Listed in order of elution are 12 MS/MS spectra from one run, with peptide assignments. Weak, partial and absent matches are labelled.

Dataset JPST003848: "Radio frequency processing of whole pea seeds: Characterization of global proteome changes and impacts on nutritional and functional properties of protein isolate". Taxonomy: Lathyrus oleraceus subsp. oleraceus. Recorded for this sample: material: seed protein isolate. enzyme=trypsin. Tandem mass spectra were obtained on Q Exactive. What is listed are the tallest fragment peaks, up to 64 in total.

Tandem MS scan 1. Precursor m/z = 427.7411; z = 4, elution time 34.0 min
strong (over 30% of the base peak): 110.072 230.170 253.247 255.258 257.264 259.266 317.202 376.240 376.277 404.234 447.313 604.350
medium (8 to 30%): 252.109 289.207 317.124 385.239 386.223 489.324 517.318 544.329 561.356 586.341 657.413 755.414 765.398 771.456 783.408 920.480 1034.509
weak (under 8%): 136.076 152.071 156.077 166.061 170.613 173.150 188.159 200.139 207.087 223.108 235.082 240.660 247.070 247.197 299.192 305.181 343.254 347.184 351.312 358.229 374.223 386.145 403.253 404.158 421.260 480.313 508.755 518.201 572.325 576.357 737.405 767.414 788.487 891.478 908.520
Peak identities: 376.28: y1, 447.31: y2, 561.36: y3, 788.49: y5, 317.20: b1, 404.23: b2, 517.32: b3, 604.35: b4, 767.41: b5, 1034.51: b7, 544.33: y3-NH3, 657.41: y4-NH3, 771.46: y5-NH3, 386.22: b2-H2O, 586.34: b4-H2O, 508.76: b7-H2O^2, 289.21: a1, 376.24: a2, 489.32: a3, 576.36: a4, 317.12: int. YH(ox), 386.15: int. SYH(ox)-H2O, 404.16: int. SYH(ox), 518.20: int. SYH(ox)N, 110.07: imm H, 136.08: imm Y, 230.17: whole tag
Proposed peptide: (tmt)-SSISYH(ox)NINAK(tmt) 0.45; alternatively other 0.55
Observed mass: 1706.935 Da

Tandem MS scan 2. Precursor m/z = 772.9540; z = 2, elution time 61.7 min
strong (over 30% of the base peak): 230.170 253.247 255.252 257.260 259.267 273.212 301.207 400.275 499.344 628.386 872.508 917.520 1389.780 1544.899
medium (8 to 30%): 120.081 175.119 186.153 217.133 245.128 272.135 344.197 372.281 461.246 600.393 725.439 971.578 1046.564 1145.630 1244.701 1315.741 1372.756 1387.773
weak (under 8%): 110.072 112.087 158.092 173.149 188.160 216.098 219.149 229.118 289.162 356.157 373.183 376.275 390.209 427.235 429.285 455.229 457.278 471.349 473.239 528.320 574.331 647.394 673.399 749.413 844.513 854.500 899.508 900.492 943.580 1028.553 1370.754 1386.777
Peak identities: 175.12: y1, 289.16: y2, 390.21: y3, 461.25: y4, 574.33: y5, 673.40: y6, 917.52: y8, 1046.56: y9, 1145.63: y10, 1244.70: y11, 301.21: b1, 400.28: b2, 499.34: b3, 628.39: b4, 725.44: b5, 872.51: b6, 971.58: b7, 158.09: y1-NH3, 272.14: y2-NH3, 373.18: y3-NH3, 899.51: y8-H2O, 900.49: y8-NH3, 1028.55: y9-H2O, 854.50: b6-H2O, 273.21: a1, 372.28: a2, 471.35: a3, 600.39: a4, 844.51: a6, 943.58: a7, 1544.90: prec, 216.10: int. TN, 217.13: int. PF-CO, 229.12: int. VE, 245.13: int. PF, 344.20: int. PFV, 457.28: int. PFVI, 473.24: int. VEPF, 528.32: int. PFVIA, 112.09: imm R-NH3, 120.08: imm F, 230.17: whole tag
Proposed peptide: (tmt)-AVVEPFVIATNR 0.99
Modifications: a TMT 6/10/11-plex tag on the N-terminus
Cleavages seen: 11 of 11
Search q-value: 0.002
Observed mass: 1543.893 Da

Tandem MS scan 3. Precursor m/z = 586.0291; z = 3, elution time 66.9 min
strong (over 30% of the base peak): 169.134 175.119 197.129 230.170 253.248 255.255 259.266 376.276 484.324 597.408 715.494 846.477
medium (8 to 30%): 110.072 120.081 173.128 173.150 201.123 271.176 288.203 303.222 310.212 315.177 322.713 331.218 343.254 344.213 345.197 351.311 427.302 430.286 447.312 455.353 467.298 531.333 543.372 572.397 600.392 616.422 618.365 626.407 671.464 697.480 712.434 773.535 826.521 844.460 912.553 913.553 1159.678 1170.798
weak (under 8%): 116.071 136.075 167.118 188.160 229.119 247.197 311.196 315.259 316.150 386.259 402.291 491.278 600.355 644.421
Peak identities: 175.12: y1, 288.20: y2, 484.32: y4, 597.41: y5, 712.43: y6, 912.55: y8, 343.25: b1, 543.37: b2, 644.42: b3, 322.71: b3^2, 1159.68: b8, 271.18: y2-NH3, 467.30: y4-NH3, 626.41: b3-H2O, 826.52: b5-H2O, 913.55: b6-H2O, 315.26: a1, 616.42: a3, 310.21: int. LPV, 316.15: int. SLD, 230.17: whole tag
Proposed peptide: (tmt)-IK(lac)TVTSLDLPVLR 0.75; alternatively other 0.25
Observed mass: 1755.065 Da

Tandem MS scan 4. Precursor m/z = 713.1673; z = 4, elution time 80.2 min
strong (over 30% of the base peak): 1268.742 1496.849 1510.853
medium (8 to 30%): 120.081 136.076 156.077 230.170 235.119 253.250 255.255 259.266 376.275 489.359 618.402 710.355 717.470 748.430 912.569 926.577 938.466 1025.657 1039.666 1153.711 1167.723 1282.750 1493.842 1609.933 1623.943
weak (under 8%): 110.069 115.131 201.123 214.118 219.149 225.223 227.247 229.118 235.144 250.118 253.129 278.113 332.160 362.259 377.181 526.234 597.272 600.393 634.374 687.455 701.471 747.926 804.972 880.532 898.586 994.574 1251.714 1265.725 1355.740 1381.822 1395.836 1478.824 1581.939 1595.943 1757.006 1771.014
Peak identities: 376.28: y1, 489.36: y2, 618.40: y3, 717.47: y4, 880.53: y5, 994.57: y6, 701.47: b2, 926.58: b4, 1025.66: b5, 1153.71: b6, 1268.74: b7, 1381.82: b8, 1496.85: b9, 1609.93: b10, 1757.01: b11, 600.39: y3-H2O, 1251.71: b7-NH3, 1478.82: b9-H2O, 898.59: a4, 1581.94: a10, 201.12: int. DL-CO, 214.12: int. VN, 229.12: int. DL, 250.12: int. NY-CO, 278.11: int. NY, 377.18: int. VNY, 120.08: imm F, 136.08: imm Y, 230.17: whole tag
Proposed peptide: (tmt)-K(tmt)NPQVQDLDIFVNYVEIK(tmt) 0.75; alternatively other 0.25
Observed mass: 2848.640 Da

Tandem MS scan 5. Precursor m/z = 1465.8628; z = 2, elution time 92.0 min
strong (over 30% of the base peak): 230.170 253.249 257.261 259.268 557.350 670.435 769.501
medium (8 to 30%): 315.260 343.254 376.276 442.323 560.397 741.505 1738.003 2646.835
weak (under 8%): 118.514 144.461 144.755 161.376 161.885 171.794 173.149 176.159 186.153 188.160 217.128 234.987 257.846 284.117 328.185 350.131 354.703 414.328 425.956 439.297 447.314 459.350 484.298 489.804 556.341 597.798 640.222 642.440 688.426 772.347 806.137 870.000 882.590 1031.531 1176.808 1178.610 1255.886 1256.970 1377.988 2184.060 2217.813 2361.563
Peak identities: 376.28: y1, 447.31: y2, 560.40: y3, 1738.00: y12, 343.25: b1, 442.32: b2, 557.35: b3, 670.44: b4, 769.50: b5, 882.59: b6, 315.26: a1, 414.33: a2, 642.44: a4, 741.51: a5, 328.19: int. VDL, 230.17: whole tag
Proposed peptide: (tmt)-LVDLVIPVN(deam)GPGK(tmt)FEAFDLAK(tmt) 0.90
Modifications: a TMT 6/10/11-plex tag on the N-terminus, deamidation on N9, a TMT 6/10/11-plex tag on K13 and a TMT 6/10/11-plex tag on K21
Cleavages seen: 10 of 20
Observed mass: 2929.711 Da

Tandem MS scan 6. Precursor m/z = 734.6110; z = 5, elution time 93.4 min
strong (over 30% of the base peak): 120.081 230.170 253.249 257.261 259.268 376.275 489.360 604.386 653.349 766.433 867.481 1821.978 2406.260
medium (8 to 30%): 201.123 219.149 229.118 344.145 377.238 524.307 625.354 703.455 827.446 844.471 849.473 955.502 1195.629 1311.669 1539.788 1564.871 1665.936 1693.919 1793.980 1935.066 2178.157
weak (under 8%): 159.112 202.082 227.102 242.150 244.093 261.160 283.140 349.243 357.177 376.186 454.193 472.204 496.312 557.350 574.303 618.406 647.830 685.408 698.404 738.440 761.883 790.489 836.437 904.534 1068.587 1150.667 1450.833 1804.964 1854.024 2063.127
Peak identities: 376.28: y1, 489.36: y2, 604.39: y3, 703.46: y4, 790.49: y5, 904.53: y6, 1150.67: y8, 377.24: b1, 524.31: b2, 653.35: b3, 766.43: b4, 867.48: b5, 1450.83: b8, 1564.87: b9, 1693.92: b10, 1821.98: b11, 1935.07: b12, 2063.13: b13, 2178.16: b14, 2406.26: b16, 849.47: b5-H2O, 1804.96: b11-NH3, 349.24: a1, 496.31: a2, 625.35: a3, 738.44: a4, 1793.98: a11, 201.12: int. DL-CO, 202.08: int. NS, 227.10: int. PE, 229.12: int. DL, 242.15: int. QL, 244.09: int. NQ(deam), 261.16: int. LF, 344.15: int. DLD, 357.18: int. LQD, 376.19: int. DLF, 472.20: int. QDLD, 685.41: int. TPEK(tmt), 698.40: int. PEK(tmt)N, 827.45: int. PEK(tmt)NQ(deam), 955.50: int. PEK(tmt)NQ(deam)Q, 120.08: imm F, 230.17: whole tag
Proposed peptide: (tmt)-FFELTPEK(tmt)NQ(deam)QLQDLDLFVNSVDLK(tmt) 0.40; alternatively (tmt)-FFEITPEK(tmt)NQ(deam)QLQDLDIFVNSVDIK(tmt) 0.40; alternatively (tmt)-FFELTPEK(tmt)N(deam)QQLQDLDLFVNSVDLK(tmt) 0.15
Observed mass: 3668.019 Da

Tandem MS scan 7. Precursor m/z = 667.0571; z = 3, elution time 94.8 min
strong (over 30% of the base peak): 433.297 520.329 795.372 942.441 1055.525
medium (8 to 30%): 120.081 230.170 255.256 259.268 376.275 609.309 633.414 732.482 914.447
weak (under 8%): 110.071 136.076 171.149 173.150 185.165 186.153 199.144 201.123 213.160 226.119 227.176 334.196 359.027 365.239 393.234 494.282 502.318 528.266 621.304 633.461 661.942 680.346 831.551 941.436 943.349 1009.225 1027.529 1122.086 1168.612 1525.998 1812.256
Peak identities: 376.28: y1, 433.30: y2, 520.33: y3, 633.41: y4, 732.48: y5, 831.55: y6, 393.23: b1, 494.28: b2, 609.31: b3, 680.35: b4, 795.37: b5, 942.44: b6, 1055.53: b7, 1168.61: b8, 502.32: y3-H2O, 365.24: a1, 914.45: a6, 1027.53: a7, 171.15: int. VV-CO, 185.17: int. LV-CO, 199.14: int. VV, 201.12: int. LS, 213.16: int. LV, 227.18: int. IL, 120.08: imm F, 136.08: imm Y, 230.17: whole tag
Proposed peptide: (tmt)-YTDADFILVVLSGK(tmt) 0.99
Modifications: a TMT 6/10/11-plex tag on the N-terminus and a TMT 6/10/11-plex tag on K14
Cleavages seen: 13 of 13
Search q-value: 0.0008
Observed mass: 1998.149 Da

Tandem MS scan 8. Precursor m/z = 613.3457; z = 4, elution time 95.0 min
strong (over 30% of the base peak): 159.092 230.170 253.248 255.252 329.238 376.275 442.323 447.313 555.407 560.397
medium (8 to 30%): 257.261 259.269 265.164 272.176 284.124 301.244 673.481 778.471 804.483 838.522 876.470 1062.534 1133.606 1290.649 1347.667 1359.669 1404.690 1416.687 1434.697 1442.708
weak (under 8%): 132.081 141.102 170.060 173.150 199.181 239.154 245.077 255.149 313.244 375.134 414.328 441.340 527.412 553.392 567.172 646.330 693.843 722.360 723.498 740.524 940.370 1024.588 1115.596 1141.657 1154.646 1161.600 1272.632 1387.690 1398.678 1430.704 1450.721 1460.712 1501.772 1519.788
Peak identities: 376.28: y1, 447.31: y2, 560.40: y3, 673.48: y4, 329.24: b1, 442.32: b2, 555.41: b3, 723.50: b5, 838.52: b6, 1062.53: b8, 1161.60: b9, 1290.65: b10, 1272.63: b10-H2O, 1359.67: b11-H2O, 1460.71: b12-H2O, 301.24: a1, 414.33: a2, 527.41: a3, 1133.61: a9, 284.12: int. PAD, 159.09: imm W, 230.17: whole tag
Proposed peptide: (tmt)-VILPADEGVESTIWLLAK(tmt) and a calcium ion in place of two protons (+37.947 Da), position not fixed by the fragments 0.90
Observed mass: 2449.354 Da

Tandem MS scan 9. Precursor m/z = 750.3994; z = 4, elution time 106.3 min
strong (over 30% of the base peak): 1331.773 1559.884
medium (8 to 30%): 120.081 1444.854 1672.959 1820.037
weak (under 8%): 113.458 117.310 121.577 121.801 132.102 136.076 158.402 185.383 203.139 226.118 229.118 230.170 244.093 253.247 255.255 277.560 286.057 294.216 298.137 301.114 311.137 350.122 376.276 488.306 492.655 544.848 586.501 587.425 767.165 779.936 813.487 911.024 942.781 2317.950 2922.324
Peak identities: 132.10: y1, 203.14: y2, 587.43: b1, 294.22: b1^2, 488.31: b4^2, 544.85: b5^2, 1331.77: b7, 1444.85: b8, 1559.88: b9, 1672.96: b10, 1820.04: b11, 226.12: int. PQ, 229.12: int. DL, 244.09: int. QD, 301.11: int. NEG, 120.08: imm F, 136.08: imm Y, 230.17: whole tag
Proposed peptide: [+229.1629]-K[+229.1629]YPQLQDLDLFVSC[+45.9877]VEINEGAL 0.90
Observed mass: 2997.568 Da

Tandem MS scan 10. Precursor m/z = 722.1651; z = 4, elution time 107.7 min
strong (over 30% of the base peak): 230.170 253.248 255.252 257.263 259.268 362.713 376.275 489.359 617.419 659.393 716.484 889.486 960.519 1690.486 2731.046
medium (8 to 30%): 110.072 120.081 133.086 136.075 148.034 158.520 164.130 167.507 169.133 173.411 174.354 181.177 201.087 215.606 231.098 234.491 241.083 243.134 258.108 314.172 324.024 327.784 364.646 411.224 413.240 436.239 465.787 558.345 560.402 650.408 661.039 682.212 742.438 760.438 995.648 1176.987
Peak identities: 376.28: y1, 489.36: y2, 560.40: y3, 617.42: y4, 716.48: y5, 558.35: b4, 659.39: b5, 760.44: b6, 889.49: b7, 960.52: b8, 742.44: b6-H2O, 314.17: int. AIE, 413.24: int. VAIE, 230.17: whole tag
Proposed peptide: (tmt)-LGASTTEAQEGVAIEIAEAVVGALK(tmt) 0.90
Modifications: a TMT 6/10/11-plex tag on the N-terminus and a TMT 6/10/11-plex tag on K25
Cleavages seen: 10 of 24
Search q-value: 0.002
Protein: D-3-phosphoglycerate dehydrogenase (KIW84_065891, A0A9D4WGM7)
Observed mass: 2884.631 Da

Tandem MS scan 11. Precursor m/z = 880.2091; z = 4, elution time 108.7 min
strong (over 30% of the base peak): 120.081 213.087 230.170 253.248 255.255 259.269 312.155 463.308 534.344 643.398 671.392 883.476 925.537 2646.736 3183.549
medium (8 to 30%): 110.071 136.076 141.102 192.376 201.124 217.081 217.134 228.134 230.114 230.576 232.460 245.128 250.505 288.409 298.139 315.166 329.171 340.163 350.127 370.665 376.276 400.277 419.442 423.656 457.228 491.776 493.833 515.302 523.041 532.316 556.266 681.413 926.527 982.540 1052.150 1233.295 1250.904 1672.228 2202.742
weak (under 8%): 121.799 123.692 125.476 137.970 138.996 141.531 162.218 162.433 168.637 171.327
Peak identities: 376.28: y1, 463.31: y2, 534.34: y3, 681.41: y4, 925.54: y6, 400.28: b2, 515.30: b3, 671.39: b5, 883.48: b7, 982.54: b8, 643.40: a5, 312.16: int. VPD, 315.17: int. VQS, 120.08: imm F, 136.08: imm Y, 230.17: whole tag
Proposed peptide: [+229.1629]-GLN[+0.9840]GVPDVVEC[+45.9877]SYVQSNIISELPFFASK[+229.1629] 0.90
Protein: Malate dehydrogenase (KIW84_044187, A0A9D5AQ33)
Observed mass: 3516.807 Da

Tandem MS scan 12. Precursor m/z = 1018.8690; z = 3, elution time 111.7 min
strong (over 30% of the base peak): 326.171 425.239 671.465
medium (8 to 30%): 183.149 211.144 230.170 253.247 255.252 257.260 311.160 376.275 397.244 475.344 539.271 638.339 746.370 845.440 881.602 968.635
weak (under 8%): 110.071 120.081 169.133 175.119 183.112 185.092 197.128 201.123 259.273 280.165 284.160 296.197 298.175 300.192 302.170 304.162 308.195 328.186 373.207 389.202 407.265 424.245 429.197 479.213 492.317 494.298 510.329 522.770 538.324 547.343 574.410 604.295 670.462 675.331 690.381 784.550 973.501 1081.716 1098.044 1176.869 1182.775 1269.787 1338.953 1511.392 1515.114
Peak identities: 175.12: y1, 304.16: y2, 604.30: b4, 675.33: b5, 746.37: b6, 845.44: b7, 973.50: b8, 120.08: imm F, 230.17: whole tag
Proposed peptide: (tmt)-AMGDAAVQAAASIGYIGVGTVEFLLDER selected as M+1 0.90
Modifications: a TMT 6/10/11-plex tag on the N-terminus
Cleavages seen: 7 of 27
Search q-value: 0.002
Protein: Biotin carboxylase (KIW84_070615, A0A9D4VGS8)
Observed mass: 3053.585 Da (M+1 peak)